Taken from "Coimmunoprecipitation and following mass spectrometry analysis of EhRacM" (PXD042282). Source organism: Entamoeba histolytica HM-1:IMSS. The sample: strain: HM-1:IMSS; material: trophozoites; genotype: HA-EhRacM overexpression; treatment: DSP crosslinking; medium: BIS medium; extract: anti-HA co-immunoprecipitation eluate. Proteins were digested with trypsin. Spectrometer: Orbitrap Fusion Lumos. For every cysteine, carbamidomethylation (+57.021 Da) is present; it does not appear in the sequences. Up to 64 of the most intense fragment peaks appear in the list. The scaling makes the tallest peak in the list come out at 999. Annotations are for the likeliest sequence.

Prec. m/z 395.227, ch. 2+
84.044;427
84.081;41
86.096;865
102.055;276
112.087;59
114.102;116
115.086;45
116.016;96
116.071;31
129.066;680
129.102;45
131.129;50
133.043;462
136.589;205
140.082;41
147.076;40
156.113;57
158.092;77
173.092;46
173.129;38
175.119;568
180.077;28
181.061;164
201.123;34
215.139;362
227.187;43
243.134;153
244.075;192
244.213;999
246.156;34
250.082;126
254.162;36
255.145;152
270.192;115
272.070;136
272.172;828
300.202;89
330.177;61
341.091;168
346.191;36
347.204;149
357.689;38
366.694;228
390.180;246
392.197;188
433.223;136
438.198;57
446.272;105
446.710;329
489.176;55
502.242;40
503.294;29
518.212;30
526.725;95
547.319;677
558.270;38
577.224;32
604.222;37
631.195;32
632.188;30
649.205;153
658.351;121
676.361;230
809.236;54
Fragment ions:
175.119	y1
246.156	y2
347.204	y3
446.272	y4
547.319	y5
676.361	y6
243.134	b2
158.092	y1-NH3
330.177	y3-NH3
658.351	y6-H2O
215.139	a2
84.044	E-H2O immonium
86.096	L/I immonium
102.055	E immonium
112.087	R-NH3 immonium
Possible sequences: {"LETVTAR": 0.99}
Formula: C33H60N10O12
Theoretical neutral mass: 788.4392 Da
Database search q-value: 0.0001
Protein: Adenylyl cyclase-associated protein (EHI_136150, C4M295)
Protein's organism: Entamoeba histolytica